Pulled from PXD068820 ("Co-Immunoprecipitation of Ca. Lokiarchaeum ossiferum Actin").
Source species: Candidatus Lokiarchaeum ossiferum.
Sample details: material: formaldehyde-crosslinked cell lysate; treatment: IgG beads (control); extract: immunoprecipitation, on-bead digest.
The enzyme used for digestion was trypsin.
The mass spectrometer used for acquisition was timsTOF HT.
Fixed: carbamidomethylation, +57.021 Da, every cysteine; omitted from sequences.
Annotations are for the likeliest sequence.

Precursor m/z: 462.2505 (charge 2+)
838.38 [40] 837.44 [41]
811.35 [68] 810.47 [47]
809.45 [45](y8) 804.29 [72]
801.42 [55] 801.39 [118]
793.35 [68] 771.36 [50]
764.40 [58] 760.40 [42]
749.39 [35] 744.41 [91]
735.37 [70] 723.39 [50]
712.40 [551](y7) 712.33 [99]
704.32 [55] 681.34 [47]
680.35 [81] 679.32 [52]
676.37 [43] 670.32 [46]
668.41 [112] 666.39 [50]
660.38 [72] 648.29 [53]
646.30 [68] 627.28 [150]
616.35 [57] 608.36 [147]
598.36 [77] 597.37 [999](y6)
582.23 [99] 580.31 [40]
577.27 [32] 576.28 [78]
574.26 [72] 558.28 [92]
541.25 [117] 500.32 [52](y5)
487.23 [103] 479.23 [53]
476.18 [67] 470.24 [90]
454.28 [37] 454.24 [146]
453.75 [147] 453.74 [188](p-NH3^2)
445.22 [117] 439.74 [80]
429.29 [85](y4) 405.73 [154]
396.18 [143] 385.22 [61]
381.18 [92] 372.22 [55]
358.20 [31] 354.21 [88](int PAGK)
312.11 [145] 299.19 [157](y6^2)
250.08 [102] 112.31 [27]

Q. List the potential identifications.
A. NPDPAGKPK (near certain)

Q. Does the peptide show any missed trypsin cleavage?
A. The peptide contains none.

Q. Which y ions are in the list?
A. y4, y5, y6, y7 and y8.